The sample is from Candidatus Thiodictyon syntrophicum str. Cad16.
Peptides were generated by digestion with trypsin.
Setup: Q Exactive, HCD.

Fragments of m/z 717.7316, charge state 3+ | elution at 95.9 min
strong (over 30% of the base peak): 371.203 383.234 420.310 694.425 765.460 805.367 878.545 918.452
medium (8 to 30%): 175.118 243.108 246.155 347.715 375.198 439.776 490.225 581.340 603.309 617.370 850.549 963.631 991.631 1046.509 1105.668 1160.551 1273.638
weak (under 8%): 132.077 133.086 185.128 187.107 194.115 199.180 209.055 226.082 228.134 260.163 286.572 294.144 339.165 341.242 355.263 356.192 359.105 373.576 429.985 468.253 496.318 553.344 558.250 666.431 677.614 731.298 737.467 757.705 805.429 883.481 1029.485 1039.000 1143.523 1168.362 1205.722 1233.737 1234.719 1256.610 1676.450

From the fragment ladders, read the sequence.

Neutral mass 2150.173 Da (precursor m/z 717.7316, 3+).

From a start of water plus a proton (19.018), the y ions read from the C-terminal end:
y1 175.118: +156.100 = R
y2 246.155: +71.037 = A
y3 375.198: +129.043 = E
y4 490.225: +115.027 = D
y5 603.309: +113.084 = L/I
y7 805.367: +202.058 = a gap that fits A + M, or C + V, or D + S (order open)
y8 918.452: +113.085 = L/I
y9 1046.509: +128.057 = Q
y10 1160.551: +114.042 = N
y11 1273.638: +113.087 = L/I
Interval from the last y ion to the full peptide (MH+): 877.54 = an unassigned stretch

In the b series, reading runs from the N-terminus and begins at a proton (1.007):
b? 371.203: +370.196 = an unassigned stretch
b? 468.253: +97.050 = P
b? 581.340: +113.087 = L/I
b? 694.425: +113.085 = L/I
b? 765.460: +71.035 = A
b? 878.545: +113.085 = L/I
b? 991.631: +113.086 = L/I
b? 1105.668: +114.037 = N
b? 1233.737: +128.069 = Q

The steps fix <370.196>PLLALLNQL<202.058>LDEAR, where a mass stands for residues that they leave open. Any L could be I.

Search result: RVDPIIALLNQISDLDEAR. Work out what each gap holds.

370.196 Da is RVD, whose residues add up to 370.196.
202.058 Da is SD, whose residues add up to 202.059.
Peptide mass: 2150.170 Da (calculated).

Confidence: 99%
Matched peaks: 175.12 [y1], 246.16 [y2], 375.20 [y3], 490.23 [y4], 603.31 [y5], 805.37 [y7], 918.45 [y8], 1046.51 [y9], 1160.55 [y10], 1273.64 [y11], 371.20 [b3], 468.25 [b4], 581.34 [b5], 694.43 [b6], 347.72 [b6++], 765.46 [b7], 383.23 [b7++], 878.55 [b8], 439.78 [b8++], 991.63 [b9], 496.32 [b9++], 1105.67 [b10], 553.34 [b10++], 1233.74 [b11], 617.37 [b11++], 1029.49 [y9-NH3], 1143.52 [y10-NH3], 1256.61 [y11-NH3], 666.43 [a6], 737.47 [a7], 850.55 [a8], 963.63 [a9], 185.13 [internal IA], 228.13 [internal LN], 243.11 [internal NQ], 356.19 [internal LNQ]